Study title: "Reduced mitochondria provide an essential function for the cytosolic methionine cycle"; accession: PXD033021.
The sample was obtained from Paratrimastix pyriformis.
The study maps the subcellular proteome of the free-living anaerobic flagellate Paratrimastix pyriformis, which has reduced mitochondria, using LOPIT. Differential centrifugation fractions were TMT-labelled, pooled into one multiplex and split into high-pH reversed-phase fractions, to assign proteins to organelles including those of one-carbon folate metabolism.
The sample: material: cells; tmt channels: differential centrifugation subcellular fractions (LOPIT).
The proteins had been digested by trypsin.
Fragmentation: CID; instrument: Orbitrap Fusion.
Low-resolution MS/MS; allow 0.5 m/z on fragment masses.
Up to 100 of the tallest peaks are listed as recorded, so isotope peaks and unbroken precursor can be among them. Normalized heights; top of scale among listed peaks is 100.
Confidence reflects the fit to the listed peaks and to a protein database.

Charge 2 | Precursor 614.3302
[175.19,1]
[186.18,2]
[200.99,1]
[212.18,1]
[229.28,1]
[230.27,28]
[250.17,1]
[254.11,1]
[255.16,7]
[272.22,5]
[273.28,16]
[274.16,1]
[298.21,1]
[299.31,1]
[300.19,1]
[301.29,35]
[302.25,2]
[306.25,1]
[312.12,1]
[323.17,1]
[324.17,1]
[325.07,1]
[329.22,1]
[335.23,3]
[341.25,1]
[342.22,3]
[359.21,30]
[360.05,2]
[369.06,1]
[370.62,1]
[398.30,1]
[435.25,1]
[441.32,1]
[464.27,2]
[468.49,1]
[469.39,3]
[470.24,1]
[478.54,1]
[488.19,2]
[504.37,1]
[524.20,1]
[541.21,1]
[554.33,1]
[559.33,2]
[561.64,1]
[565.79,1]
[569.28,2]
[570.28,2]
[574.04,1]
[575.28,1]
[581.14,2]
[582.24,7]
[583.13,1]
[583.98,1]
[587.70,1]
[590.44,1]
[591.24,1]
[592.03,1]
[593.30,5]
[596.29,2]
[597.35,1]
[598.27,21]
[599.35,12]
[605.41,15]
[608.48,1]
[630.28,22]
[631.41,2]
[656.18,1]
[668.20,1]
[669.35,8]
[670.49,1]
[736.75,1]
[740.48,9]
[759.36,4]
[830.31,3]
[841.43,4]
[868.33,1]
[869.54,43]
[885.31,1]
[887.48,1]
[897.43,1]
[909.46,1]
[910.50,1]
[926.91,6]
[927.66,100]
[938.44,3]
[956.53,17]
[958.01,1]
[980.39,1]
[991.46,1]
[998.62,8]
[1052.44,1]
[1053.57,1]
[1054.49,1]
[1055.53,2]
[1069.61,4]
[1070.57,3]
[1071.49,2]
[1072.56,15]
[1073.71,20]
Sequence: (+229.16)-APAEAAESPR (0.99)
Monoisotopic mass: 1226.6458 Da | Precursor mass error: +0.0 ppm | Matched intensity: 67% | Species: Paratrimastix pyriformis | Order taken from the database: P9-R10
Annotation:
mz,ion
255.16,y2-NH3
272.22,y2
273.28,a1
301.29,b1
342.22,y3-NH3
359.21,y3
360.05,y3 isotope
469.39,b3
559.33,y5
570.28,a4
598.27,b4
605.41,precursor-H2O++
630.28,y6
631.41,y6 isotope
669.35,b5
670.49,b5 isotope
740.48,b6
759.36,y7
830.31,y8
841.43,a7
869.54,b7
927.66,y9
938.44,b8-H2O
956.53,b8